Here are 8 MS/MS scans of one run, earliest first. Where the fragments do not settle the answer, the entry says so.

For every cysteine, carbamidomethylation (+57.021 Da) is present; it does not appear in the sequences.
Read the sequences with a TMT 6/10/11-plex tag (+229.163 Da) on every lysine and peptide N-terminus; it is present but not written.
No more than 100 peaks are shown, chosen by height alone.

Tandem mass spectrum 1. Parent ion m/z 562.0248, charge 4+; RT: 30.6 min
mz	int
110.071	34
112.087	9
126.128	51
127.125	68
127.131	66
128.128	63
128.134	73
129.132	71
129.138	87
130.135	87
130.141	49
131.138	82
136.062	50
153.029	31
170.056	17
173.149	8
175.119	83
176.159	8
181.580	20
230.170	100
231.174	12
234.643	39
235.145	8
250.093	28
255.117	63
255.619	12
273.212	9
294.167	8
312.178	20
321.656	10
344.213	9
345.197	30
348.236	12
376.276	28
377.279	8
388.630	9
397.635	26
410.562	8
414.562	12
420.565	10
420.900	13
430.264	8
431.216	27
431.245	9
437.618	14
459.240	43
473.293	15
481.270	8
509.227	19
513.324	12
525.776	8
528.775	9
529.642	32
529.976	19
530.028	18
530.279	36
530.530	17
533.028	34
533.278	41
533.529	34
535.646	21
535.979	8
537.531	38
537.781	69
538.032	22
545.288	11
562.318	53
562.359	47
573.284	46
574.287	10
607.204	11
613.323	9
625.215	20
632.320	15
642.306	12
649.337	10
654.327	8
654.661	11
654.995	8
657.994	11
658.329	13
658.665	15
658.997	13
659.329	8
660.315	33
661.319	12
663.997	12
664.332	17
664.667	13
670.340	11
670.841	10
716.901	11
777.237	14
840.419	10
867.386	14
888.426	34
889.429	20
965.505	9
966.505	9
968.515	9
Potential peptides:
* DNNSIDKS(+79.97)SYDRHR 0.45
* DNNSIDKSS(+79.97)YDRHR 0.45
* DNNSIDKSSY(+79.97)DRHR 0.10
Too few site-determining ions to place the modification firmly.
Protein: Negative elongation factor E (PF3D7_0606100, C6KSQ9)
Precursor neutral mass: 2244.070 Da
Assigned peaks, assuming the first:
175.119  y1+
312.178  y2+
234.643  y3++
345.197  b1+
459.240  b2+
573.284  b3+
660.315  b4+
888.426  b6+
294.167  y2-H2O+
642.306  b4-H2O+
840.419  b11-H3PO4++
431.245  a2+
545.288  a3+
632.320  a4+
537.531  precursor-H3PO4++++
110.071  immonium H
112.087  immonium R-NH3
230.170  whole tag
126.128  tag reporter
127.125  tag reporter
127.131  tag reporter
128.128  tag reporter
128.134  tag reporter
129.132  tag reporter
129.138  tag reporter
130.135  tag reporter
130.141  tag reporter
131.138  tag reporter
231.174  whole tag isotope
235.145  y3++ isotope
537.781  precursor-H3PO4++++ isotope
538.032  precursor-H3PO4++++ 2nd isotope
574.287  b3+ isotope
661.319  b4+ isotope
889.429  b6+ isotope

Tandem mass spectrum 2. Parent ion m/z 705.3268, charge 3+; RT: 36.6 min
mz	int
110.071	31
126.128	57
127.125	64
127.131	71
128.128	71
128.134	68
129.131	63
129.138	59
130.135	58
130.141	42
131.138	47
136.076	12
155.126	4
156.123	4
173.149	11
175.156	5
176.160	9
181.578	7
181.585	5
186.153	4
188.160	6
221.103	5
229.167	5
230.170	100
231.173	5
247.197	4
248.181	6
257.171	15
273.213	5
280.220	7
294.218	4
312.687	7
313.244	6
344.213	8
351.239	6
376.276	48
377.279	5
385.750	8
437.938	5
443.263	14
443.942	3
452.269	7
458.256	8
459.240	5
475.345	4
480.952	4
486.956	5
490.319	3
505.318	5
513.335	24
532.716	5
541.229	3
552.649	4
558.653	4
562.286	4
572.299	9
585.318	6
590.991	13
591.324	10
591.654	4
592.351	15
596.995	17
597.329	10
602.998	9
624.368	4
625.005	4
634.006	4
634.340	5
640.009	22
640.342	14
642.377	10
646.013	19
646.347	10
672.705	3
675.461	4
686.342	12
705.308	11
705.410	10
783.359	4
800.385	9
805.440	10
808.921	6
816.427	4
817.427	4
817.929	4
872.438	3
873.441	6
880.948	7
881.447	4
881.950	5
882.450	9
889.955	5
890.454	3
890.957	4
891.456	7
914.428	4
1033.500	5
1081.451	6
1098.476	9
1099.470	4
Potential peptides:
* NNNNNNS(+79.97)DLYEHK 0.90
* NNNNNNSDLY(+79.97)EHK 0.05
Too few site-determining ions to place the modification firmly.
Bonds covered: 10 of 12
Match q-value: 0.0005
Protein: Actin-like protein, putative (PF3D7_1103600, Q8IIW6)
Precursor neutral mass: 2112.959 Da
Order not fixed by the main ion series: S7-L9
Assigned peaks, assuming the first:
376.276  y1+
513.335  y2+
257.171  y2++
642.377  y3+
805.440  y4+
344.213  b1+
458.256  b2+
572.299  b3+
686.342  b4+
800.385  b5+
914.428  b6+
624.368  y3-H2O+
312.687  y3-H2O++
783.359  b5-NH3+
1098.476  b8-H3PO4+
110.071  immonium H
136.076  immonium Y
230.170  whole tag
126.128  tag reporter
127.125  tag reporter
127.131  tag reporter
128.128  tag reporter
128.134  tag reporter
129.131  tag reporter
129.138  tag reporter
130.135  tag reporter
130.141  tag reporter
131.138  tag reporter
231.173  whole tag isotope
377.279  y1+ isotope
1099.470  b8-H3PO4+ isotope

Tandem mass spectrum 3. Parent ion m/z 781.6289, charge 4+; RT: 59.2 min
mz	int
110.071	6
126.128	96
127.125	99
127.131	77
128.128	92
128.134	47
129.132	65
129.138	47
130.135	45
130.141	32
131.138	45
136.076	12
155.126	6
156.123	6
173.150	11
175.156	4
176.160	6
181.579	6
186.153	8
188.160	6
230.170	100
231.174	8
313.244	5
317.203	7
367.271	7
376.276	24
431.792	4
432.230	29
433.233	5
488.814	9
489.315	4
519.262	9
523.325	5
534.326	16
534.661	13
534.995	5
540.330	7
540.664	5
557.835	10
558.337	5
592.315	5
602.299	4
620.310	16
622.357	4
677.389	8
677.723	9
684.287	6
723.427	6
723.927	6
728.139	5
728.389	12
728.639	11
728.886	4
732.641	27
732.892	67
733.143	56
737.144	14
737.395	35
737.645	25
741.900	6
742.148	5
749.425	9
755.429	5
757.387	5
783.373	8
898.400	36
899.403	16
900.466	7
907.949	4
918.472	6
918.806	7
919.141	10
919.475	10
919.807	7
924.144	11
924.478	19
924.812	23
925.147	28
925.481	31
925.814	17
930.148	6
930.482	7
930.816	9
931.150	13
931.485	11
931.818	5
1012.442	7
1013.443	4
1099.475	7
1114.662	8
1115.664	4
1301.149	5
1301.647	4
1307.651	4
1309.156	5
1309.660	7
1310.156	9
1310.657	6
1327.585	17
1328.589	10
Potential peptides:
* SDSTYDNSLDKES(+79.97)S(+79.97)NEKK 0.99
Bonds covered: 13 of 17
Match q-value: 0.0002
Protein: choline-phosphate cytidylyltransferase (PF3D7_1316600, Q8IEE9)
Precursor neutral mass: 3122.486 Da
Order not fixed by the main ion series: L9-D10, K11-S14
Assigned peaks:
376.276  y1+
367.271  y2++
431.792  y3++
488.814  y4++
317.203  b1+
432.230  b2+
519.262  b3+
620.310  b4+
783.373  b5+
898.400  b6+
1012.442  b7+
1099.475  b8+
1327.585  b10+
523.325  y5-H3PO4++
602.299  b4-H2O+
592.315  a4+
136.076  immonium Y
230.170  whole tag
126.128  tag reporter
127.125  tag reporter
127.131  tag reporter
128.128  tag reporter
128.134  tag reporter
129.132  tag reporter
129.138  tag reporter
130.135  tag reporter
130.141  tag reporter
131.138  tag reporter
231.174  whole tag isotope
433.233  b2+ isotope
489.315  y4++ isotope
899.403  b6+ isotope
1013.443  b7+ isotope
1328.589  b10+ isotope

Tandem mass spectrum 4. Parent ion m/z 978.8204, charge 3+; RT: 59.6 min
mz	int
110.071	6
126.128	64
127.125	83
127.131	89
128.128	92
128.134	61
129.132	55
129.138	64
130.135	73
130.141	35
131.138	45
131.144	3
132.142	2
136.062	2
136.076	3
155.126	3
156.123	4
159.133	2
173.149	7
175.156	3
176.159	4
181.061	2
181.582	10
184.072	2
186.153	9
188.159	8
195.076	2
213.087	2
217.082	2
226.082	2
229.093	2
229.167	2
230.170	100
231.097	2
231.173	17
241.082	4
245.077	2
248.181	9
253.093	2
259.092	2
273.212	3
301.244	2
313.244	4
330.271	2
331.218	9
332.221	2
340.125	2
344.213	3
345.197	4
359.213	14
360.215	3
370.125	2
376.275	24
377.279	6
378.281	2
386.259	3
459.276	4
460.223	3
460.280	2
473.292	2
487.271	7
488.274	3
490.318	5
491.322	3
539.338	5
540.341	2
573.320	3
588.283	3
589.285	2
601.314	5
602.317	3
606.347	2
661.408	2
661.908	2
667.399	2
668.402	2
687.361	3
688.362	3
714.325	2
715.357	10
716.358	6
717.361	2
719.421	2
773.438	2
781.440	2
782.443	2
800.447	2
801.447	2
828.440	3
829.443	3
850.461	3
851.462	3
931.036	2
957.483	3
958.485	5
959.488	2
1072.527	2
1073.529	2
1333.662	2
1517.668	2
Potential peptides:
* EQNNLENTNDDIKS(+79.97)NQYK 0.90
* EQNNLENT(+79.97)NDDIKSNQYK 0.10
Too few site-determining ions to place the modification firmly.
Bonds covered: 10 of 17
Protein: GYF domain-containing protein, putative (PF3D7_1312100, Q8IEK0)
Precursor neutral mass: 2933.439 Da
Order not fixed by the main ion series: N7-S14
Assigned peaks, assuming the first:
376.275  y1+
539.338  y2+
667.399  y3+
781.440  y4+
359.213  b1+
487.271  b2+
601.314  b3+
715.357  b4+
828.440  b5+
957.483  b6+
850.461  y5-H3PO4+
331.218  a1+
459.276  a2+
573.320  a3+
687.361  a4+
800.447  a5+
136.076  immonium Y
230.170  whole tag
126.128  tag reporter
127.125  tag reporter
127.131  tag reporter
128.128  tag reporter
128.134  tag reporter
129.132  tag reporter
129.138  tag reporter
130.135  tag reporter
130.141  tag reporter
131.138  tag reporter
131.144  tag reporter
132.142  tag reporter isotope
231.173  whole tag isotope
332.221  a1+ isotope
360.215  b1+ isotope
377.279  y1+ isotope
378.281  y1+ 2nd isotope
460.280  a2+ isotope
488.274  b2+ isotope
540.341  y2+ isotope
602.317  b3+ isotope
716.358  b4+ isotope
717.361  b4+ 2nd isotope
801.447  a5+ isotope
851.462  y5-H3PO4+ isotope

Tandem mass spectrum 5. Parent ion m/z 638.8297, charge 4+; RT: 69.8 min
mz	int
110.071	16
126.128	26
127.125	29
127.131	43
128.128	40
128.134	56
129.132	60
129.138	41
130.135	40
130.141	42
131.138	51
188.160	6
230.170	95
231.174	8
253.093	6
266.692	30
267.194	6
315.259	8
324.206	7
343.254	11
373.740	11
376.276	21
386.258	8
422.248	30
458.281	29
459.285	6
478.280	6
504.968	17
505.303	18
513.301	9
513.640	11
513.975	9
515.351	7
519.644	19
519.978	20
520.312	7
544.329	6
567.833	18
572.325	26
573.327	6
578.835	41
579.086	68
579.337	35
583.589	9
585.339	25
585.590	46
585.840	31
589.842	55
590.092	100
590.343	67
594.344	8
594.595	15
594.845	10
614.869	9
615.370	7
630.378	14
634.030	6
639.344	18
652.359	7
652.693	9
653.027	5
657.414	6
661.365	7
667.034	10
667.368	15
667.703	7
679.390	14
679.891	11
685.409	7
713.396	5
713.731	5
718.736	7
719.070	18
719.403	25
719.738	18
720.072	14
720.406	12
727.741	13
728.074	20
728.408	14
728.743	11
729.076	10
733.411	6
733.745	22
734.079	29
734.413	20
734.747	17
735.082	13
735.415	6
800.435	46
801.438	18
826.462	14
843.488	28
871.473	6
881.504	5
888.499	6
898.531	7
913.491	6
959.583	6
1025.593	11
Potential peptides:
* LDNIDAKETS(+79.97)T(+79.97)VDRK 0.70
* LDNIDAKET(+79.97)ST(+79.97)VDRK 0.25
* LDNIDAKET(+79.97)S(+79.97)TVDRK 0.05
Too few site-determining ions to place the modification firmly.
Protein: Inner membrane complex protein 1c, putative (PF3D7_1003600, Q8IK01)
Precursor neutral mass: 2551.290 Da
Assigned peaks, assuming the first:
376.276  y1+
266.692  y2++
324.206  y3++
373.740  y4++
343.254  b1+
458.281  b2+
572.325  b3+
685.409  b4+
800.435  b5+
871.473  b6+
614.869  b7++
679.390  b8++
515.351  y2-NH3+
630.378  y3-NH3+
315.259  a1+
544.329  a3+
657.414  a4+
230.170  whole tag
126.128  tag reporter
127.125  tag reporter
127.131  tag reporter
128.128  tag reporter
128.134  tag reporter
129.132  tag reporter
129.138  tag reporter
130.135  tag reporter
130.141  tag reporter
131.138  tag reporter
231.174  whole tag isotope
267.194  y2++ isotope
459.285  b2+ isotope
573.327  b3+ isotope
615.370  b7++ isotope
679.891  b8++ isotope
801.438  b5+ isotope

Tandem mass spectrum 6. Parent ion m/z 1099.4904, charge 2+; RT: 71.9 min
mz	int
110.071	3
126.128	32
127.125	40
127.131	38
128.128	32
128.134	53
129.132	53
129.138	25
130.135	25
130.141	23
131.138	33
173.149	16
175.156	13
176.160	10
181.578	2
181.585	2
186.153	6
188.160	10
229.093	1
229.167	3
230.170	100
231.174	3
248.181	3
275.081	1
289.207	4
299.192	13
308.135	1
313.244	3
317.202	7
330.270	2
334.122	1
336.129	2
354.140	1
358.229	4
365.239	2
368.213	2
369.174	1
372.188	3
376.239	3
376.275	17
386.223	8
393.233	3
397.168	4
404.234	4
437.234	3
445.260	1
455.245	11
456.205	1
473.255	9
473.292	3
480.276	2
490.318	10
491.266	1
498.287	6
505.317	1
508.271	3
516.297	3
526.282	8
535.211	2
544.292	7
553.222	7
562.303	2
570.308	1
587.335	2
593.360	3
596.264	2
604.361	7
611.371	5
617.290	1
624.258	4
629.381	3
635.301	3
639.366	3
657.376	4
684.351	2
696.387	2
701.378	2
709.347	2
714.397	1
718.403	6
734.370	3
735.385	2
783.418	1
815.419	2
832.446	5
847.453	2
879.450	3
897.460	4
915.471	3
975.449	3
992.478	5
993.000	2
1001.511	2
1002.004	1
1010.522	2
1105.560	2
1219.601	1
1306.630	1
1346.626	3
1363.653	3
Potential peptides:
* S(+79.97)SSAIGS(+79.97)NLCNNNNK 0.65
* SSS(+79.97)AIGS(+79.97)NLCNNNNK 0.20
* SS(+79.97)SAIGS(+79.97)NLCNNNNK 0.10
Too few site-determining ions to place the modification firmly.
Protein: Phospholipid-transporting ATPase (PF3D7_1219600, Q8I5L4)
Precursor neutral mass: 2196.966 Da
Assigned peaks, assuming the first:
376.275  y1+
490.318  y2+
604.361  y3+
718.403  y4+
832.446  y5+
992.478  y6+
1105.560  y7+
1219.601  y8+
397.168  b1+
473.292  y2-NH3+
587.335  y3-NH3+
701.378  y4-NH3+
815.419  y5-NH3+
975.449  y6-NH3+
386.223  b2-H3PO4+
473.255  b3-H3PO4+
553.222  b3-H2O+
544.292  b4-H3PO4+
624.258  b4-H2O+
657.376  b5-H3PO4+
714.397  b6-H3PO4+
369.174  a1+
456.205  a2+
230.170  whole tag
126.128  tag reporter
127.125  tag reporter
127.131  tag reporter
128.128  tag reporter
128.134  tag reporter
129.132  tag reporter
129.138  tag reporter
130.135  tag reporter
130.141  tag reporter
131.138  tag reporter
231.174  whole tag isotope

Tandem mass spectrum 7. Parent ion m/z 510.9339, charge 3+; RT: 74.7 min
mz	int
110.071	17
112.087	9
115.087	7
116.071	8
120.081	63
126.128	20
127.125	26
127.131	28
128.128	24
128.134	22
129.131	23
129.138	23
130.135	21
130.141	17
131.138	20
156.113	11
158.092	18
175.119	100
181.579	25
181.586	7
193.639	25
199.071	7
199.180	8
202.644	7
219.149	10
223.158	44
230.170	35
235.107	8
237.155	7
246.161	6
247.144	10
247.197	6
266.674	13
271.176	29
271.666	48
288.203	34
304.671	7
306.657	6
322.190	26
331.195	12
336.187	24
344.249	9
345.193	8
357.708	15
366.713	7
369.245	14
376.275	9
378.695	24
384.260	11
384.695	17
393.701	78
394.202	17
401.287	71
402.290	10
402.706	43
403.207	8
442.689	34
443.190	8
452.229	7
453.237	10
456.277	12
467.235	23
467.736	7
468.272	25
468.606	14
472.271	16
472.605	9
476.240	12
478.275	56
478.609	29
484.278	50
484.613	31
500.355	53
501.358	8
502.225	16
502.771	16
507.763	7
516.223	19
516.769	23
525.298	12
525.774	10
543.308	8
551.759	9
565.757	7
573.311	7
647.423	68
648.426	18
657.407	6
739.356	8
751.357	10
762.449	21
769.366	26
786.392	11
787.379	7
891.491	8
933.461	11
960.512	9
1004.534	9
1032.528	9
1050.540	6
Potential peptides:
* RSS(+79.97)EDFVILR 0.98
Bonds covered: 9 of 9
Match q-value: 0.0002
Protein: Falcilysin (FLN, Q76NL8)
Precursor neutral mass: 1529.780 Da
Order not fixed by the main ion series: none
Assigned peaks:
175.119  y1+
288.203  y2+
401.287  y3+
500.355  y4+
647.423  y5+
762.449  y6+
891.491  y7+
193.639  b1++
237.155  b2++
442.689  b5++
516.223  b6++
565.757  b7++
158.092  y1-NH3+
271.176  y2-NH3+
384.260  y3-NH3+
960.512  y8-H3PO4+
456.277  b2-NH3+
271.666  b3-H3PO4++
336.187  b4-H3PO4++
786.392  b5-H3PO4+
393.701  b5-H3PO4++
933.461  b6-H3PO4+
467.235  b6-H3PO4++
1032.528  b7-H3PO4+
516.769  b7-H3PO4++
573.311  b8-H3PO4++
478.275  precursor-H3PO4+++
219.149  internal FV-CO
247.144  internal FV
112.087  immonium R-NH3
120.081  immonium F
230.170  whole tag
126.128  tag reporter
127.125  tag reporter
127.131  tag reporter
128.128  tag reporter
128.134  tag reporter
129.131  tag reporter
129.138  tag reporter
130.135  tag reporter
130.141  tag reporter
131.138  tag reporter
394.202  b5-H3PO4++ isotope
402.290  y3+ isotope
443.190  b5++ isotope
467.736  b6-H3PO4++ isotope
478.609  precursor-H3PO4+++ isotope
501.358  y4+ isotope
648.426  y5+ isotope

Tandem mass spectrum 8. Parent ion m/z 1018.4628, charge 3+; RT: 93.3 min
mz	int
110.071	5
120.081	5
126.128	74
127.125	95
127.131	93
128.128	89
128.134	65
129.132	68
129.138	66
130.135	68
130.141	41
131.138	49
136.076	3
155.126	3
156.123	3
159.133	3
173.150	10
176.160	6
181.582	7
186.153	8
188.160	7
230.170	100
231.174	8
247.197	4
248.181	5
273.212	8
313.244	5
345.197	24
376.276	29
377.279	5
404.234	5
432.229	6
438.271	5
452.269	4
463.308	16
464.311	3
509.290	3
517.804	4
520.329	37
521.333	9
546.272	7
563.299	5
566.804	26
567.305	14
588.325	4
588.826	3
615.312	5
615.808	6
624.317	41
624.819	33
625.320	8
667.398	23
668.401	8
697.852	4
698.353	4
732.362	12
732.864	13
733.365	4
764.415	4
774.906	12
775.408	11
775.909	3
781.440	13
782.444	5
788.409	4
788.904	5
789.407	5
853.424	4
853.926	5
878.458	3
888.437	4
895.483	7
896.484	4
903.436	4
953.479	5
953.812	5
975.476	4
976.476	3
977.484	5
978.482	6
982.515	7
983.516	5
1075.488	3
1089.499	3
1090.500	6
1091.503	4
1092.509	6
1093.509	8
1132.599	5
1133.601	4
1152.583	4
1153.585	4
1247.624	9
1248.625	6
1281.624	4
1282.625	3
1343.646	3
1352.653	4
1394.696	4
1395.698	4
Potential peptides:
* DSNKNDDFS(+79.97)LES(+79.97)TSNNFGSK 0.95
Bonds covered: 15 of 19
Protein: Uncharacterized protein (PF3D7_1014900, Q8IJP6)
Precursor neutral mass: 3052.367 Da
Order not fixed by the main ion series: S9-T13
Assigned peaks:
376.276  y1+
463.308  y2+
520.329  y3+
667.398  y4+
781.440  y5+
895.483  y6+
982.515  y7+
345.197  b1+
432.229  b2+
546.272  b3+
452.269  b4++
509.290  b5++
1132.599  b6+
566.804  b6++
1247.624  b7+
624.317  b7++
1394.696  b8+
697.852  b8++
764.415  y5-NH3+
878.458  y6-NH3+
1152.583  y9-H3PO4+
1281.624  y10-H3PO4+
615.312  b7-H2O++
615.808  b7-NH3++
732.362  b9-H3PO4++
788.904  b10-H3PO4++
853.424  b11-H3PO4++
404.234  a2+
120.081  immonium F
230.170  whole tag
126.128  tag reporter
127.125  tag reporter
127.131  tag reporter
128.128  tag reporter
128.134  tag reporter
129.132  tag reporter
129.138  tag reporter
130.135  tag reporter
130.141  tag reporter
131.138  tag reporter
231.174  whole tag isotope
377.279  y1+ isotope
464.311  y2+ isotope
521.333  y3+ isotope
567.305  b6++ isotope
624.819  b7++ isotope
625.320  b7++ 2nd isotope
668.401  y4+ isotope
698.353  b8++ isotope
732.864  b9-H3PO4++ isotope
733.365  b9-H3PO4++ 2nd isotope
782.444  y5+ isotope
789.407  b10-H3PO4++ isotope
853.926  b11-H3PO4++ isotope
896.484  y6+ isotope
983.516  y7+ isotope
1133.601  b6+ isotope
1153.585  y9-H3PO4+ isotope
1248.625  b7+ isotope
1282.625  y10-H3PO4+ isotope
1395.698  b8+ isotope

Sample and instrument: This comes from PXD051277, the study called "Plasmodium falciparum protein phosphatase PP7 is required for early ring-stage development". Source organism: Plasmodium falciparum 3D7. Peptides were generated by digestion with trypsin. MS/MS on Orbitrap Eclipse, fragmentation by HCD.